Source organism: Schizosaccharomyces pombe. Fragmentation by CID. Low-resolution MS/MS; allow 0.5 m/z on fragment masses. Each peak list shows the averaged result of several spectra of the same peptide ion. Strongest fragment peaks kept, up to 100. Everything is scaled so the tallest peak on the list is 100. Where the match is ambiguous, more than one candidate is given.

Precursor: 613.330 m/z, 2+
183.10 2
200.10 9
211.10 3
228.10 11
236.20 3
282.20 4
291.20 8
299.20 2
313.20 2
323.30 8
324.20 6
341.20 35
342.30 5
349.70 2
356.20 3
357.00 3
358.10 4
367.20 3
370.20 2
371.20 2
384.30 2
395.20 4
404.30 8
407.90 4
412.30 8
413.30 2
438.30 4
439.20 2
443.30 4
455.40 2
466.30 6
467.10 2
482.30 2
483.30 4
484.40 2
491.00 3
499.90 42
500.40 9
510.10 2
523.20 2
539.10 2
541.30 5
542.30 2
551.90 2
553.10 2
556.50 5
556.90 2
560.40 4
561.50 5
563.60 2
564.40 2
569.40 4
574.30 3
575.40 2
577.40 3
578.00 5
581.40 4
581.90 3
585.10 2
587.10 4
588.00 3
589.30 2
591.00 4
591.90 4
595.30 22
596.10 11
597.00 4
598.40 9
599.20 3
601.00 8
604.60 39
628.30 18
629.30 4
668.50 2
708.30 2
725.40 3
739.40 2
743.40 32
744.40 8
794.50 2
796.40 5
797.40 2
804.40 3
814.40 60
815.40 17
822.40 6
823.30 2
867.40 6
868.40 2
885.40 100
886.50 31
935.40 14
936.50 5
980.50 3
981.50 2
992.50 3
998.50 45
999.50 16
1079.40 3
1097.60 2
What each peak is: {"y3": 291.20, "y4": 404.30, "y5": 541.30, "y6": 628.30, "y7": 743.40, "y8": 814.40, "y9": 885.40, "y10": 998.50, "y10^2+": 499.90, "b2": 228.10, "b3": 341.20, "b4": 412.30, "b5": 483.30, "b6": 598.40, "b8": 822.40, "b9": 935.40, "b10": 992.50, "y7-H2O": 725.40, "y8-H2O": 796.40, "y9-H2O": 867.40, "y10-H2O": 980.50, "b2-NH3": 211.10, "b4-NH3": 395.20, "b5-NH3": 466.30, "b8-H2O": 804.40, "a2": 200.10, "a4": 384.30, "precursor-H2O^2+": 604.60, "b4 13C": 413.30, "b5-NH3 13C": 467.10, "b5 13C": 484.40, "y5 13C": 542.30, "y6 13C": 629.30, "y7 13C": 744.40, "y8 13C": 815.40, "b8 13C": 823.30, "y9 13C": 886.50, "b9 13C": 936.50, "y10 13C": 999.50}
Rank 1: NLLAADSHIGSK - 99%
Mods: none; Chemical formula: C52H88N16O18; Monoisotopic mass: 1224.6463 Da; Matched intensity: 73%; Backbone bonds with an ion: 9 of 11